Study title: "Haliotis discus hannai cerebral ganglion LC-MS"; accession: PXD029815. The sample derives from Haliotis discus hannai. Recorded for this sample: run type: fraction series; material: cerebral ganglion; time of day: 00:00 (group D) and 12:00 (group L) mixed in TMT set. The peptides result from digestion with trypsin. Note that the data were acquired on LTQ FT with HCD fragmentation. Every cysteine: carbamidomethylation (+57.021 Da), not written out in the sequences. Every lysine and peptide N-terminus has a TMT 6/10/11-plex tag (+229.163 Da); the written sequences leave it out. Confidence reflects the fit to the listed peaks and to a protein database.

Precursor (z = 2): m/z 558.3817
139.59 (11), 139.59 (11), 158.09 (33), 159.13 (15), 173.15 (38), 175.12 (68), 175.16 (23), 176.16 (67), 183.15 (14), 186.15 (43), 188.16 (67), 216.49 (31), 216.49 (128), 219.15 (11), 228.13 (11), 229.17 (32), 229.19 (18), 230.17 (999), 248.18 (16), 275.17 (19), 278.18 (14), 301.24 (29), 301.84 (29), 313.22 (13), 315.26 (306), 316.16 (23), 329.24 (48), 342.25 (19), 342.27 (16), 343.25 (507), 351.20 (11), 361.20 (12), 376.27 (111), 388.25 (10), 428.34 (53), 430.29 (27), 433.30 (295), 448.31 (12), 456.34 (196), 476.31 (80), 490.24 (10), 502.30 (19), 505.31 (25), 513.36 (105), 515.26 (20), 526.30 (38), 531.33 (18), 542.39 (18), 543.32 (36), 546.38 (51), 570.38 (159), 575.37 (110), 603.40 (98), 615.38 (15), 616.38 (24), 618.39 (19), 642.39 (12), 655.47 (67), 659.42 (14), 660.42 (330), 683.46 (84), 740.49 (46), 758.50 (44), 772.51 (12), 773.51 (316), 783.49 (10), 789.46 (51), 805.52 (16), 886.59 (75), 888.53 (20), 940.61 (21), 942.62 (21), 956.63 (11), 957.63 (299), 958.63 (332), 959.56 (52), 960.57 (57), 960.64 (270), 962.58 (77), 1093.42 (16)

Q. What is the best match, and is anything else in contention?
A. LLGGIGK
Reliability: 99%

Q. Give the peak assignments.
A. 228.13 (internal-LGG), 230.17 (whole tag), 315.26 (a_1), 343.25 (b_1), 376.27 (y_1), 428.34 (a_2), 433.30 (y_2), 456.34 (b_2), 513.36 (b_3), 542.39 (a_4), 546.38 (y_3), 570.38 (b_4), 603.40 (y_4), 655.47 (a_5), 660.42 (y_5), 683.46 (b_5), 740.49 (b_6), 773.51 (y_6)

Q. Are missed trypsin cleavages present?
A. No missed sites.

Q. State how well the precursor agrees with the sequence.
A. m/z (calc) = 558.3813; error = +0.8 ppm.